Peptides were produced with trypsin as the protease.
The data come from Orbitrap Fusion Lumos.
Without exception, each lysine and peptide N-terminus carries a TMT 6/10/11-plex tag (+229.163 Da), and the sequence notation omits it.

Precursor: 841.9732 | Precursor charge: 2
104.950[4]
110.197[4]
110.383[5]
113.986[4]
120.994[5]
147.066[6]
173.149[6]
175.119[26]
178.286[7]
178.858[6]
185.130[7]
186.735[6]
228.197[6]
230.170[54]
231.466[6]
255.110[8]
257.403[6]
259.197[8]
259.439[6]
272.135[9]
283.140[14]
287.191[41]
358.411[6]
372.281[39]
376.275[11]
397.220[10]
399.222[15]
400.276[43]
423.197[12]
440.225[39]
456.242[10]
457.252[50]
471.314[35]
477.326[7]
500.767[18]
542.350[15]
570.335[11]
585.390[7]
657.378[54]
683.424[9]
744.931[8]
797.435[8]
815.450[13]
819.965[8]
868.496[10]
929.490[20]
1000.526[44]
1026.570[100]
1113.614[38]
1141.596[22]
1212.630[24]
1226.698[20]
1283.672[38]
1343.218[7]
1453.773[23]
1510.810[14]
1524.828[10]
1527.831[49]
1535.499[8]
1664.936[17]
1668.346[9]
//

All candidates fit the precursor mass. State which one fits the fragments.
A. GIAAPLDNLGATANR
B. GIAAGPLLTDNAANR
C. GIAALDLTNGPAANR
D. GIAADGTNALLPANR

GIAADGTNALLPANR, choice D. Matched fragment ions of the b and y series: 8 for A, 8 for B, 9 for C and 19 for D.

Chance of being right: 99%
Explained peaks: 175.119 (y1), 185.130 (int. IA), 230.170 (whole tag), 259.197 (a1), 272.135 (y2-NH3), 283.140 (int. PAN), 287.191 (b1), 372.281 (a2), 400.276 (b2), 440.225 (y4-NH3), 457.252 (y4), 471.314 (b3), 542.350 (b4), 570.335 (y5), 657.378 (b5), 683.424 (y6), 797.435 (b7-H2O), 815.450 (b7), 868.496 (y8), 929.490 (b8), 1000.526 (b9), 1026.570 (y10), 1113.614 (b10), 1141.596 (y11), 1212.630 (y12), 1226.698 (b11), 1283.672 (y13)